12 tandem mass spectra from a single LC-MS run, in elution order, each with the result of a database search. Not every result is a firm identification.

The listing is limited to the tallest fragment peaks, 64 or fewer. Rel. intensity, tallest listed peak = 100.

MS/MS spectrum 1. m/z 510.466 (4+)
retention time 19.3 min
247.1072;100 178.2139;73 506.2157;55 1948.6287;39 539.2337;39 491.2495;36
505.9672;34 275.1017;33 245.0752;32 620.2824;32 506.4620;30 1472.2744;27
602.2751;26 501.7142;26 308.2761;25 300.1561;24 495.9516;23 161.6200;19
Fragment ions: {"491.25": "y5", "620.28": "y6 +E", "602.28": "y6-18", "275.10": "b2-17", "505.97": "precursor-18^4+", "506.22": "precursor-17^4+", "506.46": "precursor-17^4+ isotope"}
Peptide matches:
1. QYDEDGHTSEEKEGDATK (confidence 60%)

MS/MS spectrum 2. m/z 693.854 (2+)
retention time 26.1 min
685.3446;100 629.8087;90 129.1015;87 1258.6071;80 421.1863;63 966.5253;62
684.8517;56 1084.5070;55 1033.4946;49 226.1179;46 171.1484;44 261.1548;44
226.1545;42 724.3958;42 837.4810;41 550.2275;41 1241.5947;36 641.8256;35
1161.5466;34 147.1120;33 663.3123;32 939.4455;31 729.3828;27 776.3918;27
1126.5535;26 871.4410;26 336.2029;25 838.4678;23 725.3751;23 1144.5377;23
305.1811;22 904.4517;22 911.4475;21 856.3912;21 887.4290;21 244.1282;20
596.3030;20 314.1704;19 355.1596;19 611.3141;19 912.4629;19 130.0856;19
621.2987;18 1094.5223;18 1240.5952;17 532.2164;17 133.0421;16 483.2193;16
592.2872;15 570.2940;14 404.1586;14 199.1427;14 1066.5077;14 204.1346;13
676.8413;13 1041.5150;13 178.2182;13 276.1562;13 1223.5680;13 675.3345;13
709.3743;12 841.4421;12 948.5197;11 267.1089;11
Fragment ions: {"147.11": "y1 +K", "261.15": "y2 +N", "421.19": "y3 +C[+57.0215]", "550.23": "y4 +E", "663.31": "y5 +L", "776.39": "y6 +L", "904.45": "y7 +Q", "1033.49": "y8 +E", "1161.55": "y9 +Q", "1258.61": "y10 +P", "629.81": "y10^2+", "226.15": "b2 +KP", "611.31": "b5 +QEQ", "724.40": "b6 +L", "837.48": "b7 +L", "966.53": "b8 +E", "1126.55": "b9 +C[+57.0215]", "1240.60": "b10 +N", "129.10": "y1-18", "130.09": "y1-17", "244.13": "y2-17", "404.16": "y3-17", "532.22": "y4-18", "887.43": "y7-17", "1144.54": "y9-17", "621.30": "y10-17^2+", "336.20": "b3-18", "948.52": "b8-18", "1223.57": "b10-17", "684.85": "precursor-18^2+", "685.34": "precursor-17^2+", "226.12": "int PQ", "355.16": "int PQE", "483.22": "int PQEQ", "596.30": "int PQEQL", "133.04": "immonium C(cam)"}
Peptide matches:
1. KPQEQLLEC[+57.0215]NK (confidence 99%)
Theoretical neutral mass: 1385.6973 Da
Intensity explained: 69%
Species: Homo sapiens

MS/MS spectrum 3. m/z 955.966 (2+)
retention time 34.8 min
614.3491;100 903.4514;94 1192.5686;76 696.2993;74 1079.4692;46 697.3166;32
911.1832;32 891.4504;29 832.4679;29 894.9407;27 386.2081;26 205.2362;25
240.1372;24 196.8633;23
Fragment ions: -
Peptide matches: unassigned

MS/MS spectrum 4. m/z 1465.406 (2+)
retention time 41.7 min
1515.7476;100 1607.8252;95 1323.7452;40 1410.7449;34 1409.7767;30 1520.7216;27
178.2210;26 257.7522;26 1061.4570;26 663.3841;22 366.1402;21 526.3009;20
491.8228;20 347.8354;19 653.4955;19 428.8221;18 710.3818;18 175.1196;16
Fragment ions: -
Peptide matches: no reliable match

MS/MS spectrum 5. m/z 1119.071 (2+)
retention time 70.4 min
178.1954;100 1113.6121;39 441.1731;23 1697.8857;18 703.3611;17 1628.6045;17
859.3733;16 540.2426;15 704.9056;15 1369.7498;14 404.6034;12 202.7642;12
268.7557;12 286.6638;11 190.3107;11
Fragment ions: {"703.36": "y6", "1113.61": "y10", "1369.75": "y13 +AGQ", "1697.89": "y16 +SLQ", "441.17": "b4", "540.24": "b5 +V"}
Peptide matches:
1. SSHEVSLQAGQPVTILEAQDK (confidence 90%)
Theoretical neutral mass: 2236.1335 Da
Intensity explained: 38%
Species: Homo sapiens

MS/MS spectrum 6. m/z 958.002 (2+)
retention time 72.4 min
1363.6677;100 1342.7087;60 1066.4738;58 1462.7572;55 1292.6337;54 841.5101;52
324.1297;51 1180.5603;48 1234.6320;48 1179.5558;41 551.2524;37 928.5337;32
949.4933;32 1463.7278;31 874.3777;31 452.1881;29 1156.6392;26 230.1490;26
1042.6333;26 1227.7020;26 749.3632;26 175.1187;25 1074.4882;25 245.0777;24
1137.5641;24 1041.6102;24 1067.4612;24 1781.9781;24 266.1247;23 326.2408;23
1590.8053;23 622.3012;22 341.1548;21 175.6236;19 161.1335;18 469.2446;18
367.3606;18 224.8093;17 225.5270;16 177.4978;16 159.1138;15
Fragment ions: {"841.51": "y8", "928.53": "y9 +S", "1041.61": "y10 +L", "1156.64": "y11 +D", "1227.70": "y12 +A", "1342.71": "y13 +D", "245.08": "b2 +ED", "874.38": "b8", "1074.49": "b10 +LS", "949.49": "precursor-17^2+"}
Peptide matches:
1. EDVTKDADLSPVNASIIK (confidence 90%)
Theoretical neutral mass: 1913.9946 Da
Intensity explained: 25%
Species: Homo sapiens
Probably co-isolated: EGHQVALLSGEMMVEQR/2 at m/z 957.46, with y1 175.12, b3 324.13, b4 452.19, b5 551.25, y11 1292.63, y12 1363.67

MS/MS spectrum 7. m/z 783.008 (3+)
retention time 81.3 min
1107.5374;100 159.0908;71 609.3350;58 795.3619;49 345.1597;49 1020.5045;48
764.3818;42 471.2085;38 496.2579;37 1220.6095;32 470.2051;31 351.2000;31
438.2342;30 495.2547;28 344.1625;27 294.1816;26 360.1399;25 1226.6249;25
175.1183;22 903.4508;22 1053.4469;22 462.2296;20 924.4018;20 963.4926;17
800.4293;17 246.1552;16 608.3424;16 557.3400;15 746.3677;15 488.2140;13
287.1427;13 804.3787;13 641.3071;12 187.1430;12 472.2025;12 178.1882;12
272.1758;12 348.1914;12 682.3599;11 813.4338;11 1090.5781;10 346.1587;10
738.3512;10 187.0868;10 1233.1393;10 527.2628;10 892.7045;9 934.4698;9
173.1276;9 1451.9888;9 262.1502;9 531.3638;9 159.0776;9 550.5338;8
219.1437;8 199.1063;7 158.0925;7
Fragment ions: -
Peptide matches: not identified

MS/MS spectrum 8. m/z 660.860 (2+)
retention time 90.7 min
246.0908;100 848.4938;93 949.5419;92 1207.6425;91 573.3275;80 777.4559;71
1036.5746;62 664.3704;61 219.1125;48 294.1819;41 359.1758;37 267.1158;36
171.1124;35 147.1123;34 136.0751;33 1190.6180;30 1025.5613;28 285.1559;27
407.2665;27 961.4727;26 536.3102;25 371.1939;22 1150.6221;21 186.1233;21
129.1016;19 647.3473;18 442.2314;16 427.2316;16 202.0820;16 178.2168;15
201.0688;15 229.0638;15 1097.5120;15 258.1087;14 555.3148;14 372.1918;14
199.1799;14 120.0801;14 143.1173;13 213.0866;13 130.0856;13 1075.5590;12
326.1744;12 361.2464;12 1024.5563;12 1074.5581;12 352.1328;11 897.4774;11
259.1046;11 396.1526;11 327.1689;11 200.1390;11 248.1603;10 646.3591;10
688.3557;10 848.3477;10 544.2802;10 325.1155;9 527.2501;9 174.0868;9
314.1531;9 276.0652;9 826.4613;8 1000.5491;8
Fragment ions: {"147.11": "y1 +K", "294.18": "y2 +F", "407.27": "y3 +L", "536.31": "y4 +E", "1150.62": "y9", "171.11": "b2 +GL", "129.10": "y1-18", "130.09": "y1-17", "143.12": "a2", "120.08": "immonium F"}
Peptide matches:
1. GLELERSELFK (confidence 40%)

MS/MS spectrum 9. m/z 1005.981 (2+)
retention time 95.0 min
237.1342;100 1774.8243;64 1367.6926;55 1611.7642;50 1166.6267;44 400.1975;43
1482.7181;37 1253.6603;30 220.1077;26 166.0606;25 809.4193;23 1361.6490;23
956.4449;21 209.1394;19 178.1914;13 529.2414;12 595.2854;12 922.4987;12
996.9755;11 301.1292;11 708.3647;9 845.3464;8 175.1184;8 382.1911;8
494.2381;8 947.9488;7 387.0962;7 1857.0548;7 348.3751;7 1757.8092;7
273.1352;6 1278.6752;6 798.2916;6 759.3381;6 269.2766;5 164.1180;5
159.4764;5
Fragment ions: -
Peptide matches: no confident match

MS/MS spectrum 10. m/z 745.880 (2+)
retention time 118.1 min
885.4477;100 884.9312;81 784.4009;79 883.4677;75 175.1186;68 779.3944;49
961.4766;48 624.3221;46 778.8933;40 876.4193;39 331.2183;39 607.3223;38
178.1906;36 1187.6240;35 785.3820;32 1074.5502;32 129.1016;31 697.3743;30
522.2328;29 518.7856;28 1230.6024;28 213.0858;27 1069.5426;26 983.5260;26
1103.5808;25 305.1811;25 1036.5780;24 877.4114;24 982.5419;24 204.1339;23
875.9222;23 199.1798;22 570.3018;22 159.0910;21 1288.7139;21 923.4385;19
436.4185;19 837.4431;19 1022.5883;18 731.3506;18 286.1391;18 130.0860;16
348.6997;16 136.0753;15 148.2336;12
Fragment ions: -
Peptide matches: unidentified

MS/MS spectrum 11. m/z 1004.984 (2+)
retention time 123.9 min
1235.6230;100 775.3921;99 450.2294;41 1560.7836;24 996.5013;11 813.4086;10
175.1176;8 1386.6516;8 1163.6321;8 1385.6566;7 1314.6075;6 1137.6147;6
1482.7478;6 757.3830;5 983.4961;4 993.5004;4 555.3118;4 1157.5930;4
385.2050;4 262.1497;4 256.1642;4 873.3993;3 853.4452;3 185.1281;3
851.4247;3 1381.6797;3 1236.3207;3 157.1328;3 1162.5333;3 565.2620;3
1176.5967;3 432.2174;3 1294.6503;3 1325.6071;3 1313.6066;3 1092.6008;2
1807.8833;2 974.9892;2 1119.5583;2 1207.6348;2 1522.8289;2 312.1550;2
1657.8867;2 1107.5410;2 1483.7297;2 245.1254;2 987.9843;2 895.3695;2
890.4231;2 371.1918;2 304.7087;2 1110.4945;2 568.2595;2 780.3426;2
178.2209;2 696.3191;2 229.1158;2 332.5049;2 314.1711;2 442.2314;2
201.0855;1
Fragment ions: {"175.12": "y1 +R", "262.15": "y2 +S", "450.23": "y4 +TS", "1807.88": "y17", "1385.66": "b13", "432.22": "y4-18", "245.13": "a3", "1386.65": "b13 isotope"}
Peptide matches:
1. NSADVENVRAKNSSSTSSR (confidence 60%)

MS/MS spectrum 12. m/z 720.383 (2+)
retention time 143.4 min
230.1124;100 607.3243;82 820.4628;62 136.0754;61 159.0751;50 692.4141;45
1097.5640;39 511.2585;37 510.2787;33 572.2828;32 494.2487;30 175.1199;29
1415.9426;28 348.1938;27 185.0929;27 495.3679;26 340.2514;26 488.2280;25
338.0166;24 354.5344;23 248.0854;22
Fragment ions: -
Peptide matches: none found

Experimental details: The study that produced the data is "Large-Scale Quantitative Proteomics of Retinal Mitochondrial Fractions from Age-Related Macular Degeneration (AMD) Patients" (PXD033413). Biological source: Homo sapiens. Proteins were subjected to digestion with trypsin. The instrument used was Orbitrap Fusion Lumos.